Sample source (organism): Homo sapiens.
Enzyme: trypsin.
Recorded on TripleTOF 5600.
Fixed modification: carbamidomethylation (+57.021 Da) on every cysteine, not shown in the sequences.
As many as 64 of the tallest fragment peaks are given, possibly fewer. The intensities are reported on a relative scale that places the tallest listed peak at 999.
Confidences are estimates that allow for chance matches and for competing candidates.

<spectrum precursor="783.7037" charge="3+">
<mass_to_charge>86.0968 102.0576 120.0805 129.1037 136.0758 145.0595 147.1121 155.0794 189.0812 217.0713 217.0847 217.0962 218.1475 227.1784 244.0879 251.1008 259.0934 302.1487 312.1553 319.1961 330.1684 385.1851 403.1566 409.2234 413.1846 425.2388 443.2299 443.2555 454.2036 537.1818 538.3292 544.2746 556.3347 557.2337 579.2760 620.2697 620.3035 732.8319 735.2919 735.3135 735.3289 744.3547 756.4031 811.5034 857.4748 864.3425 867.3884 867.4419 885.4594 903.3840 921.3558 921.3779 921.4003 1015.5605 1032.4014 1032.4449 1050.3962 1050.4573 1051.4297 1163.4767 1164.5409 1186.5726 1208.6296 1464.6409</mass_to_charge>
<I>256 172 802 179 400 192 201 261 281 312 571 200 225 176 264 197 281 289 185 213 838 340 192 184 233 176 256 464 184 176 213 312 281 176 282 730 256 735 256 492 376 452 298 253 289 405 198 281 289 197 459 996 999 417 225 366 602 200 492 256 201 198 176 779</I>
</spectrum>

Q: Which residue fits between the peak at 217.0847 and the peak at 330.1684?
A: Gap: 113.0837 | Match: leucine or isoleucine (L/I) | Residue mass: 113.0841

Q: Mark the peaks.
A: 147.1121: y1 +K; 218.1475: y2 +A; 319.1961: y3 +T; 735.3135: y7; 864.3425: y8 +E; 921.3779: y9 +G; 1464.6409: y14; 732.8319: y14++; 217.0847: b2 +SE; 330.1684: b3 +L; 443.2555: b4 +L; 556.3347: b5 +L; 756.4031: b7 +AE; 885.4594: b8 +E; 129.1037: y1-H2O; 903.3840: y9-H2O; 1032.4014: y10-H2O; 312.1553: b3-H2O; 425.2388: b4-H2O; 538.3292: b5-H2O; 867.4419: b8-H2O; 155.0794: internal PG; 259.0934: internal EE; 302.1487: internal PGF; 544.2746: internal PGFLE; 86.0968: imm L/I; 120.0805: imm F

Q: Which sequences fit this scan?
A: {"SELLLAEEPGFLEGEDGEDTAK": "fairly high"}

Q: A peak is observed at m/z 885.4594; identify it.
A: The peak at m/z 885.4594 is b8: the first 8 residues (SELLLAEE), charge 1+.

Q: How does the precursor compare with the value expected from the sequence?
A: -0.6 ppm, based on a calculated m/z of 783.7042.

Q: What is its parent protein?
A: WD repeat-containing protein 46 (WDR46, O15213), residues 149 to 170.

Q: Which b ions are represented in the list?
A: b2, b3, b4, b5, b7 and b8.